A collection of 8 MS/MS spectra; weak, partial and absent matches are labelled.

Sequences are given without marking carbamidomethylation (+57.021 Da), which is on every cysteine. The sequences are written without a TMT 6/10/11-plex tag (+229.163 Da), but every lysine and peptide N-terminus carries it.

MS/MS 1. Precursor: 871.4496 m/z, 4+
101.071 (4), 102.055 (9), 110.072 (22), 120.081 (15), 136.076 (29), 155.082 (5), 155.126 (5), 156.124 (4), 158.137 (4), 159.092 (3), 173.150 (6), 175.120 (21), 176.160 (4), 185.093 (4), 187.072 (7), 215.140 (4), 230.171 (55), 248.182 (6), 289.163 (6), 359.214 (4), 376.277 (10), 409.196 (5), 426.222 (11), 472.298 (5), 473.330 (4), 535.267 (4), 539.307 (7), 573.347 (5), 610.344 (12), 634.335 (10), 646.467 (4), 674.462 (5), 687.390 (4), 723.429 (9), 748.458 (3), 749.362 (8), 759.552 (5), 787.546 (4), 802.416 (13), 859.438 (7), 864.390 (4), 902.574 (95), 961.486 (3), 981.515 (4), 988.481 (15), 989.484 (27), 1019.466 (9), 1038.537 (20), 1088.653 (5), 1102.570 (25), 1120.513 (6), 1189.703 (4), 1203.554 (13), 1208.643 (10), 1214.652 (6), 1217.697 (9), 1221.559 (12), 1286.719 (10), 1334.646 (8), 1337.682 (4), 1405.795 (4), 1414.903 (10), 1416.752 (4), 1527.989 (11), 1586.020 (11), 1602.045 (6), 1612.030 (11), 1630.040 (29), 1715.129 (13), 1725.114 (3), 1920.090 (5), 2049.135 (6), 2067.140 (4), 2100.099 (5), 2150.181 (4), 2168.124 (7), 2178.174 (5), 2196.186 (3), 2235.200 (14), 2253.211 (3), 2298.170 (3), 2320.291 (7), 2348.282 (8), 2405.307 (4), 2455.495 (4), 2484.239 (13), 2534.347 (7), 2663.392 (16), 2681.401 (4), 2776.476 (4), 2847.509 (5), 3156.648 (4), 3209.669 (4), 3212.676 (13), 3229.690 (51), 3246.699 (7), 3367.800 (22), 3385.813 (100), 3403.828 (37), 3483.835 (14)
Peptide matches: unknown
Neutral mass: 3481.769 Da

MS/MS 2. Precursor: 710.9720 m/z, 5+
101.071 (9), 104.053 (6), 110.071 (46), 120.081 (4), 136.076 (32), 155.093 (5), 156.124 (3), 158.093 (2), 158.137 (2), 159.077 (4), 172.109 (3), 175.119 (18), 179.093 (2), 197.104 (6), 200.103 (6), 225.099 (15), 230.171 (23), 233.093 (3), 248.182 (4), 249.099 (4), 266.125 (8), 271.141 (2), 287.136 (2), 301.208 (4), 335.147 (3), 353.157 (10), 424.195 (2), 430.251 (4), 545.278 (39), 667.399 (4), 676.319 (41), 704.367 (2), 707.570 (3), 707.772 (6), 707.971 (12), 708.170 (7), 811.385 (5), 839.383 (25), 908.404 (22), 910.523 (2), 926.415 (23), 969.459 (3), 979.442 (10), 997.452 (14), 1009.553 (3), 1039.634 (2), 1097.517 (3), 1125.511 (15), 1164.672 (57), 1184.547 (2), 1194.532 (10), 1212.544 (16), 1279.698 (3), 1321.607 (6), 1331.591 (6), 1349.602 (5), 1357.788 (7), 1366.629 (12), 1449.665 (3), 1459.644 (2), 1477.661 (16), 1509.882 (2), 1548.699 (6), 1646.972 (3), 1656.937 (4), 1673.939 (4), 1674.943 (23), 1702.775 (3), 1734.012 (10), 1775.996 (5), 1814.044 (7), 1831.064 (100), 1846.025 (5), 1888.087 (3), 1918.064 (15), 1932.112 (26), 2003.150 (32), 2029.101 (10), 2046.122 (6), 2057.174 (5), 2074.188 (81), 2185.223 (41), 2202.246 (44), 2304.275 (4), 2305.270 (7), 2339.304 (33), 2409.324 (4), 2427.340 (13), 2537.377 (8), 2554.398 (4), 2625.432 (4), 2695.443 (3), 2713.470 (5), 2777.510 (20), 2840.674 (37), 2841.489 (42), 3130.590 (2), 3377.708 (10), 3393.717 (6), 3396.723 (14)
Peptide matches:
  AEDMYSAQSHQAATPPKDGKNSQVFR | 99%
PTMs: only the fixed ones; Calculated monoisotopic mass: 3549.8243 Da; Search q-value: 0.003; From protein: G-protein coupled receptor family C group 5 member C (GPRC5C, Q9NQ84); Residues: 410-435; Taxon: Homo sapiens; Neutral mass: 3549.824 Da; Residues the ladder does not order: P16-K17, G19-Q23, V24-F25
Matched peaks: {"imm(Q)": 101.071, "imm(M)": 104.053, "imm(H)": 110.071, "imm(F)": 120.081, "imm(Y)": 136.076, "y1-NH3": 158.093, "int(SA)": 159.077, "int(AQ-CO)": 172.109, "y1": 175.119, "int(SH-CO)": 197.104, "int(AQ)": 200.103, "int(SH)": 225.099, "whole tag": 230.171, "int(HQ)": 266.125, "int(QAA)": 271.141, "int(SAQ)": 287.136, "b1": 301.208, "int(QSH-H2O)": 335.147, "int(QSH)": 353.157, "int(AQSH)": 424.195, "b2": 430.251, "b3": 545.278, "int(PPKD)": 667.399, "b4": 676.319, "parent-NH3 5+": 707.570, "parent-NH3 5+ isotope": 707.772, "parent-NH3 5+ 2nd isotope": 707.971, "parent-NH3 5+ 3rd isotope": 708.170, "a5": 811.385, "b5": 839.383, "b6-H2O": 908.404, "b6": 926.415, "a7": 969.459, "b7-H2O": 979.442, "b7": 997.452, "a8": 1097.517, "b8": 1125.511, "y8": 1164.672, "a9": 1184.547, "b9-H2O": 1194.532, "b9": 1212.544, "y9": 1279.698, "a10": 1321.607, "b10-H2O": 1331.591, "b10": 1349.602, "a11": 1449.665, "b11-H2O": 1459.644, "b11": 1477.661, "b12": 1548.699, "b14-H2O": 1702.775, "y11": 1734.012, "y12-NH3": 1814.044, "y12": 1831.064, "y13": 1932.112, "y14": 2003.150, "y15-NH3": 2057.174, "y15": 2074.188, "y16-NH3": 2185.223, "y16": 2202.246, "y17": 2339.304, "y18-NH3": 2409.324, "y19-NH3": 2537.377, "y19": 2554.398, "y20": 2625.432, "y21-NH3": 2695.443, "b23": 3130.590}

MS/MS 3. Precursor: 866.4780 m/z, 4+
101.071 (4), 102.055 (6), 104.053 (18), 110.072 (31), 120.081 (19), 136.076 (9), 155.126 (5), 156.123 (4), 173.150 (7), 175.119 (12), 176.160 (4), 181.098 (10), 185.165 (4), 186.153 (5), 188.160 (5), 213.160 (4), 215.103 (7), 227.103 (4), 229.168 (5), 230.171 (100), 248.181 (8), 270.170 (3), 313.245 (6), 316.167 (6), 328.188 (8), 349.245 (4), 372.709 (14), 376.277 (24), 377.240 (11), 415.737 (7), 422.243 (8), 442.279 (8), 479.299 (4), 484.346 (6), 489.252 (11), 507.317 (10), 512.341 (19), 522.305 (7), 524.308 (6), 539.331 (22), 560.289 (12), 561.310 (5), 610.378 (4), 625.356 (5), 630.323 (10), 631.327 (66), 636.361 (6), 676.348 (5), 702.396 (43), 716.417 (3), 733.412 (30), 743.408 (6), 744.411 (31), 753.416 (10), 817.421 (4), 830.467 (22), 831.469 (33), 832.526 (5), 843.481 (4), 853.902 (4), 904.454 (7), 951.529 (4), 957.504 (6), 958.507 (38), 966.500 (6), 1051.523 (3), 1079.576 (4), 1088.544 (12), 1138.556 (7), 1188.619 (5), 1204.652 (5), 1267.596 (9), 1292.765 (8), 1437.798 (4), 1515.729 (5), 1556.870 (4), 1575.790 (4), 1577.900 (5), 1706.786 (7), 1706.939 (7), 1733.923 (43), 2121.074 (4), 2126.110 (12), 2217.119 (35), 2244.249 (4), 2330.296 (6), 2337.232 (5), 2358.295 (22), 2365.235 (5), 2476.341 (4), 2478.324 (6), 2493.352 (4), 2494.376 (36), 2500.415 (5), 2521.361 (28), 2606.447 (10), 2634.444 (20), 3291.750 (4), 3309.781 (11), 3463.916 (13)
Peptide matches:
  FFTQPDKNFSNTKNYLPPEMK | 99%
PTMs: only the fixed ones; Calculated monoisotopic mass: 3461.8829 Da; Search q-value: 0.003; From protein: Sister chromatid cohesion protein PDS5 homolog B (PDS5B, Q9NTI5); Residues: 1097-1117; Taxon: Homo sapiens; Neutral mass: 3461.883 Da; Residues the ladder does not order: P5-L16
Matched peaks: {"imm(Q)": 101.071, "imm(E)": 102.055, "imm(M)": 104.053, "imm(F)": 120.081, "imm(Y)": 136.076, "whole tag": 230.171, "a1": 349.245, "y1": 376.277, "b1": 377.240, "y5 2+": 415.737, "y2": 507.317, "b2": 524.308, "b3": 625.356, "y3": 636.361, "y4": 733.412, "b4": 753.416, "y5": 830.467, "y10-NH3 2+": 831.469}

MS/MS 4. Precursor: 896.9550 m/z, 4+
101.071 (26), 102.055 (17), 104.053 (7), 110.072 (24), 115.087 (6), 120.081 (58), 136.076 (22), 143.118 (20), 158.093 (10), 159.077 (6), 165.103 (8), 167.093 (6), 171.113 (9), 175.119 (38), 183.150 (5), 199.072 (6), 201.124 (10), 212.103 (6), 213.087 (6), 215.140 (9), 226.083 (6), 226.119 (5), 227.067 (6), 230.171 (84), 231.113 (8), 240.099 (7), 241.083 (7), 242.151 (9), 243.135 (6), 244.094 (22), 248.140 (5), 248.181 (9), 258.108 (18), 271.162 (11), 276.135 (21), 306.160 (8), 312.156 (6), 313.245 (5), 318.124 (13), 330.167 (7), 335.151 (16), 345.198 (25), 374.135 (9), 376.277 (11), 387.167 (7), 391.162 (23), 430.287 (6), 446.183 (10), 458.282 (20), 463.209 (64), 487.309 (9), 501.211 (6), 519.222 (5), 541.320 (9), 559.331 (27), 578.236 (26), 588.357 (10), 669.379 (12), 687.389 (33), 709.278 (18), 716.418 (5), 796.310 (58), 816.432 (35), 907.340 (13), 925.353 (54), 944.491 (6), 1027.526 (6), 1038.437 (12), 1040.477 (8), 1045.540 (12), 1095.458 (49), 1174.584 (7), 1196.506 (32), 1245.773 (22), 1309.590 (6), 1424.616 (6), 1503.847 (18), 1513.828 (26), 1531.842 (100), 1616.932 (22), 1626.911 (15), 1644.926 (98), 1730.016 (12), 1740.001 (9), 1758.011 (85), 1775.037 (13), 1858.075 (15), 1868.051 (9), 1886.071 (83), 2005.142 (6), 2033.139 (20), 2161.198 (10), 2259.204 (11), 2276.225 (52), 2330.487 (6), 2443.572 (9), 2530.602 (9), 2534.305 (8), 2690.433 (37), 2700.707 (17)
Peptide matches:
  DLTQEQTEKLLQFQDLTGIESMDQCR | 99%
PTMs: only the fixed ones; Calculated monoisotopic mass: 3583.7904 Da; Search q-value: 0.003; From protein: FAS-associated factor 2 (FAF2, Q96CS3); Residues: 8-33; Taxon: Homo sapiens; Neutral mass: 3583.791 Da; Residues the ladder does not order: none
Matched peaks: {"imm(Q)": 101.071, "imm(E)": 102.055, "imm(M)": 104.053, "imm(F)": 120.081, "int(GI-CO)": 143.118, "y1-NH3": 158.093, "int(TG)": 159.077, "int(GI)": 171.113, "y1": 175.119, "int(LT)": 215.140, "whole tag": 230.171, "int(QE-H2O)": 240.099, "int(LQ)": 242.151, "int(IE)": 243.135, "int(QD)": 244.094, "int(QF-CO)": 248.140, "int(QE)": 258.108, "int(QF)": 276.135, "int(DLT-H2O)": 312.156, "y2-NH3": 318.124, "int(DLT)": 330.167, "y2": 335.151, "b1": 345.198, "int(FQD)": 391.162, "a2": 430.287, "y3-NH3": 446.183, "b2": 458.282, "y3": 463.209, "int(EK)": 487.309, "int(QFQD)": 519.222, "b3-H2O": 541.320, "b3": 559.331, "y4": 578.236, "int(TEK)": 588.357, "b4-H2O": 669.379, "b4": 687.389, "y5": 709.278, "int(QTEK)": 716.418, "y6": 796.310, "b5": 816.432, "y7-H2O": 907.340, "y7": 925.353, "b6": 944.491, "b7-H2O": 1027.526, "y8": 1038.437, "b7": 1045.540, "y9": 1095.458, "b8": 1174.584, "y10": 1196.506, "y11": 1309.590, "y12": 1424.616, "a9": 1503.847, "b9-H2O": 1513.828, "b9": 1531.842, "a10": 1616.932, "b10-H2O": 1626.911, "b10": 1644.926, "a11": 1730.016, "b11-H2O": 1740.001, "b11": 1758.011, "a12": 1858.075, "b12-H2O": 1868.051, "b12": 1886.071, "a13": 2005.142, "b13": 2033.139, "b14": 2161.198, "b15-NH3": 2259.204, "b15": 2276.225}

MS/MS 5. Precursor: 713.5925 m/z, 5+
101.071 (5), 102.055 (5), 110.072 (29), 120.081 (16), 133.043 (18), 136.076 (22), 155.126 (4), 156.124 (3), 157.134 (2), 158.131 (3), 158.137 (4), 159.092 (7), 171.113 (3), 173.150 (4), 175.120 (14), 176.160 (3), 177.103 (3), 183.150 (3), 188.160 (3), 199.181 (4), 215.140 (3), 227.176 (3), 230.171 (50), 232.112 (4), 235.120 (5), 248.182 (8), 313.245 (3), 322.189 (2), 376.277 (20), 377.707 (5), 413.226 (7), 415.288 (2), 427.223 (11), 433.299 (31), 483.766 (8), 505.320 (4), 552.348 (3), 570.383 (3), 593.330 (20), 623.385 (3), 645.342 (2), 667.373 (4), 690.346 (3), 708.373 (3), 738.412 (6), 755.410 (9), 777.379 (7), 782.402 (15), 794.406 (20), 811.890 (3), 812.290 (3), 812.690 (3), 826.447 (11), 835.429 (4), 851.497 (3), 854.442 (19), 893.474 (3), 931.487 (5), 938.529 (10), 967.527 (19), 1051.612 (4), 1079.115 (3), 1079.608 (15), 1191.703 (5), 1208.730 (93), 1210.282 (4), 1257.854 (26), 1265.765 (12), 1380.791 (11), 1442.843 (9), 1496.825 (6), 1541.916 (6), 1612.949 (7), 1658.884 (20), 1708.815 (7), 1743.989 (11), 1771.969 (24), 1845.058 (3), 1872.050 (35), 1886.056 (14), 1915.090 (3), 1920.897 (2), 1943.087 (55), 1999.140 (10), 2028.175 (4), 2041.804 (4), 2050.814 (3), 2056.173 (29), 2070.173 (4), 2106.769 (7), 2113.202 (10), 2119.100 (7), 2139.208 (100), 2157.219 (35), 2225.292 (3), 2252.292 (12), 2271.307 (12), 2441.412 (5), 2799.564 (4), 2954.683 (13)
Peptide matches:
  RVNHKDPHVAMQALTLLGACVSNCGK | 99%
PTMs: only the fixed ones; Calculated monoisotopic mass: 3562.9256 Da; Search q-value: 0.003; From protein: Signal transducing adapter molecule 1 (STAM, Q92783); Residues: 53-78; Taxon: Homo sapiens; Neutral mass: 3562.926 Da; Residues the ladder does not order: R1-D6, P7-H8, L16-C20, S22-N23
Matched peaks: {"imm(Q)": 101.071, "imm(H)": 110.072, "imm(C(cam))": 133.043, "int(VA)": 171.113, "int(LL-CO)": 199.181, "int(LT)": 215.140, "int(LL)": 227.176, "whole tag": 230.171, "int(PH)": 235.120, "y1": 376.277, "y2-H2O": 415.288, "y2": 433.299, "y3": 593.330, "y4-NH3": 690.346, "y5-NH3": 777.379, "y5": 794.406, "y6": 893.474, "b15 2+": 1079.115, "b6-NH3": 1191.703, "b6": 1208.730, "b8": 1442.843, "b9": 1541.916, "b10": 1612.949, "b11": 1743.989, "b12": 1872.050, "a13": 1915.090, "b13": 1943.087, "a14": 2028.175, "b14": 2056.173, "b15-H2O": 2139.208, "b15": 2157.219, "b16-H2O": 2252.292}

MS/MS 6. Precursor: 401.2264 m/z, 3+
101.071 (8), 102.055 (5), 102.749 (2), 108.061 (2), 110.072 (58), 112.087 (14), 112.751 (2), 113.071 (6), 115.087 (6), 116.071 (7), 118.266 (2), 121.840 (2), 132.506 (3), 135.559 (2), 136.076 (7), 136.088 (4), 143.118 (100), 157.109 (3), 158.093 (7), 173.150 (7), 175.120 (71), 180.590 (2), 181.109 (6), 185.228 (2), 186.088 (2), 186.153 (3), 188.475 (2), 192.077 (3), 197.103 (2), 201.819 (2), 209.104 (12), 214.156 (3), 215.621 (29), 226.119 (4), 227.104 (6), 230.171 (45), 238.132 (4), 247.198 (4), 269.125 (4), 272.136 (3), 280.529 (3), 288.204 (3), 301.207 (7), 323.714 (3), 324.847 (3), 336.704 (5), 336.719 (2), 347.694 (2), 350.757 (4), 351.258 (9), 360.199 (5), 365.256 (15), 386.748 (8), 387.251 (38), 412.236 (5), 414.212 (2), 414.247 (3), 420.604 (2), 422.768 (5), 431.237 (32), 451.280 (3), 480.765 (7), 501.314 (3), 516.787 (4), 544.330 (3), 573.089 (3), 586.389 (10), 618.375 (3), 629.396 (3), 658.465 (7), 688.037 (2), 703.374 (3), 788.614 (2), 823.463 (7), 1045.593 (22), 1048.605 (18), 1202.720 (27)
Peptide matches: no confident match
Neutral mass: 1200.657 Da

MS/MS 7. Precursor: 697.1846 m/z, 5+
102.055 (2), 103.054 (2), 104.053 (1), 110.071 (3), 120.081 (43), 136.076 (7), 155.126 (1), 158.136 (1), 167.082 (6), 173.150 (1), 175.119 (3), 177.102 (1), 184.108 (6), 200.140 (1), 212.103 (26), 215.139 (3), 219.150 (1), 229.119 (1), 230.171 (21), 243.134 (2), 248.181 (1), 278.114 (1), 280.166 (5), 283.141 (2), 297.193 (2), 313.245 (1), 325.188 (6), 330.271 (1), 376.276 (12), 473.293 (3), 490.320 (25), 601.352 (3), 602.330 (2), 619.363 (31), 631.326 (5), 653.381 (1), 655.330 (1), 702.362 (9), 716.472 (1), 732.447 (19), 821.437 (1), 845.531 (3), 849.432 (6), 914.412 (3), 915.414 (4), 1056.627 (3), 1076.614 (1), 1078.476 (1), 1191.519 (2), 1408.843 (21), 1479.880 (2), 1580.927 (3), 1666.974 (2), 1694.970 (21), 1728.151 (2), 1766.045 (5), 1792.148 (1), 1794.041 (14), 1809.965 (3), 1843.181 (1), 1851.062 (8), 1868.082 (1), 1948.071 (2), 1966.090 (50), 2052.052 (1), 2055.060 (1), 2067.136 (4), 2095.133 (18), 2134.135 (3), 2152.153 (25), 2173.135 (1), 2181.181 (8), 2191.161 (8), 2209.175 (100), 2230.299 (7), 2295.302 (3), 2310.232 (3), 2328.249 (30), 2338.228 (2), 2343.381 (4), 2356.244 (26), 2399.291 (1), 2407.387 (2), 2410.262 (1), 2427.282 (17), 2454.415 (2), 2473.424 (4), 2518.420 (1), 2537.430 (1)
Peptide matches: none found
Neutral mass: 3480.887 Da

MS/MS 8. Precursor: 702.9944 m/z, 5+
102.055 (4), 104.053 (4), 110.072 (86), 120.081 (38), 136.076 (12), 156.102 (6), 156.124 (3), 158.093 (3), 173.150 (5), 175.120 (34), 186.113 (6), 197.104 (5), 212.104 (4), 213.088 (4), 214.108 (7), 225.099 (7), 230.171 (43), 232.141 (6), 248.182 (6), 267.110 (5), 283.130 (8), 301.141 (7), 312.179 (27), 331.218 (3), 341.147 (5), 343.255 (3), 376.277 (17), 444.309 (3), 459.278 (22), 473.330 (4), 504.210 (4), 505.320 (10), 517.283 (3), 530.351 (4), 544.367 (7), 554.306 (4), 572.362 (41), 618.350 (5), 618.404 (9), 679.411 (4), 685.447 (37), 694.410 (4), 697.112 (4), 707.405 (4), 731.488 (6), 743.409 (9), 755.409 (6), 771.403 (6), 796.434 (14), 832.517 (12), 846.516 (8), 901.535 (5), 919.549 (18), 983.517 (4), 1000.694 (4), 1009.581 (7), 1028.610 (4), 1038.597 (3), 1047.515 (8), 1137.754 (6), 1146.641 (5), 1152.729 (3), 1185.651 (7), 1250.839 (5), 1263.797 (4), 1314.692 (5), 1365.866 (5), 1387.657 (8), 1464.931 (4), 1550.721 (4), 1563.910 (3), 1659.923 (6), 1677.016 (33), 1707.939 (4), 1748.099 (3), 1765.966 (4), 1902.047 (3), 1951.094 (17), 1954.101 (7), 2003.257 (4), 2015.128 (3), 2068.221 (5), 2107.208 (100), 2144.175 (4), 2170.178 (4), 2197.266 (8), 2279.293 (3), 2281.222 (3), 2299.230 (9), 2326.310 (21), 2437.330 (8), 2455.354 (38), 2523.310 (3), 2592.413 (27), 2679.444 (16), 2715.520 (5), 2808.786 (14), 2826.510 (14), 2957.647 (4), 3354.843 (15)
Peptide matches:
  TQLLFSHEEELSKLKEDLEIEHR | 99%
PTMs: only the fixed ones; Calculated monoisotopic mass: 3509.9338 Da; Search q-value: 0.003; From protein: A-kinase anchor protein 9 (AKAP9, Q99996); Residues: 627-649; Taxon: Homo sapiens; Neutral mass: 3509.936 Da; Residues the ladder does not order: L11-D17, L18-E19, I20-E21
Matched peaks: {"imm(E)": 102.055, "imm(H)": 110.072, "imm(F)": 120.081, "y1-NH3": 158.093, "y1": 175.120, "int(SH-CO)": 197.104, "int(SH)": 225.099, "whole tag": 230.171, "int(HE)": 267.110, "y2": 312.179, "b1": 331.218, "b2": 459.278, "a3": 544.367, "y4": 554.306, "b3": 572.362, "b4": 685.447, "y6": 796.434, "b5": 832.517, "b6-H2O": 901.535, "b6": 919.549, "b7-H2O": 1038.597, "b8": 1185.651, "b9": 1314.692, "b22-H2O 2+": 1659.923, "y13": 2068.221, "y14": 2197.266, "y15": 2326.310, "y16-H2O": 2437.330, "y16": 2455.354, "y17": 2592.413, "y18": 2679.444, "b17": 2715.520, "y19": 2826.510, "b19": 2957.647}

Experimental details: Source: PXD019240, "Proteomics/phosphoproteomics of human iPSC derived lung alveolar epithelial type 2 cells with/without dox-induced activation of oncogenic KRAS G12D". Sampled organism(s): Homo sapiens. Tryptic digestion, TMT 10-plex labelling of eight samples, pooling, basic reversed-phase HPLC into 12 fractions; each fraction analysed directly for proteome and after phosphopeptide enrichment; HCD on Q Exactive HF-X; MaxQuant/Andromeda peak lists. Protein cleavage by trypsin. Run on Q Exactive HF-X. Note that fragments of known charge are reported as if singly charged.